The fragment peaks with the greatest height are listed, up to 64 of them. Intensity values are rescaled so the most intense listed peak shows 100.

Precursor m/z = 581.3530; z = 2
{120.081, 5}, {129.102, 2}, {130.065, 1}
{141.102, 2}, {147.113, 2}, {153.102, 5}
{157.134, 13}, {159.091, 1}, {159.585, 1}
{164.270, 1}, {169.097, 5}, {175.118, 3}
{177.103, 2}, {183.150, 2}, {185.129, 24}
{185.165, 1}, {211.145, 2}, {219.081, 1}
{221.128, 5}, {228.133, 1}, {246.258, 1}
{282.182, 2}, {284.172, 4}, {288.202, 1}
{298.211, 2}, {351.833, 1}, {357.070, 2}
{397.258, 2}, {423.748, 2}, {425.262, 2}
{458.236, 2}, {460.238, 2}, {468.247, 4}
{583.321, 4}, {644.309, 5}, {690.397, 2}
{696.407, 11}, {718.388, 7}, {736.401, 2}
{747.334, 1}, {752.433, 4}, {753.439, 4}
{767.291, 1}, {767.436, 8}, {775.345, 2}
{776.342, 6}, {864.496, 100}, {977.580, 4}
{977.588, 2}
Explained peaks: 147.113 -> y1 +K, 284.172 -> y2 +H, 397.258 -> y3 +L, 583.321 -> y5 +AD, 696.407 -> y6 +L, 767.436 -> y7 +A, 864.496 -> y8 +P, 977.580 -> y9 +L, 185.129 -> b2 +AL, 298.211 -> b3 +L, 129.102 -> y1-H2O, 423.748 -> y8-H2O^2, 157.134 -> a2, 141.102 -> PA-CO internal, 169.097 -> PA internal, 183.150 -> LP-CO internal, 211.145 -> LP internal, 282.182 -> LPA internal, 468.247 -> PALAD internal
What it could be:
#1 ALLPALADLHK: confident, 99%
Calculated monoisotopic mass: 1160.6917 Da; Precursor mass error: -0.3 ppm; Backbone bonds with an ion: 8 of 10; Protein's organism: Trichoplusia ni; Order taken from the database: A1-L2, A7-D8

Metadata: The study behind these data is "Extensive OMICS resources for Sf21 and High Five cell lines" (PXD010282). The study's record names Spodoptera frugiperda and Trichoplusia ni. Sample conditions: strain: High Five; material: cells; extract: tryptic peptides, high pH reversed-phase prefractionated; method: MaxQuant Andromeda peak list, HCD FTMS. Digestion of the proteins employed trypsin. Charge deconvolution was applied to those fragments whose charge was readable.